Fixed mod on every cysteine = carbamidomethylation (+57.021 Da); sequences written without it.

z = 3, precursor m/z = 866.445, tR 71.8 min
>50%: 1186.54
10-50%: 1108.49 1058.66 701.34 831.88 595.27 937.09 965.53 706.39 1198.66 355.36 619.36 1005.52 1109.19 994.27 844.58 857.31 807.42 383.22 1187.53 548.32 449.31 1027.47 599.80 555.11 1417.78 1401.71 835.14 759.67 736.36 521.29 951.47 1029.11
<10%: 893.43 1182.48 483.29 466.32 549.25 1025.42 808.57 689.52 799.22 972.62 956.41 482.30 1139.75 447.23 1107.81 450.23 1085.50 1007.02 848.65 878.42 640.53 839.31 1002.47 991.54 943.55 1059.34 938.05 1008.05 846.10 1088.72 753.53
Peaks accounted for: 595.27 [y4+]; 753.53 [y6+ +TG]; 965.53 [y8+ +PD]; 483.29 [y8++]; 937.09 [y16++]; 994.27 [y17++ +N]; 1058.66 [y18++ +E]; 1108.49 [y19++ +V]; 1186.54 [y21++ +GV]; 383.22 [b4+]; 482.30 [b5+ +V]; 943.55 [b9+]; 1002.47 [b19++]; 736.36 [y6-NH3+]; 839.31 [b8-NH3+]
First choice: IIGVVENMSWLAFTAPDTGKEYR
Conf.: fairly high
Alternative assignments: -
Molecular formula: C118H181N29O35S | Calculated monoisotopic mass: 2596.2996 Da | Share of listed intensity explained: 37% | Residues the ladder does not order: G3-V4, M8-S9, W10-A15, P16-D17, T18-G19, K20-R23

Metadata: Taxonomy: Cutibacterium granulosum DSM 20700. Digestion was done with trypsin. Fragmentation was carried out by CID, with Orbitrap Fusion Lumos as the instrument. Fragments were measured at unit resolution, so match them within 0.5 m/z.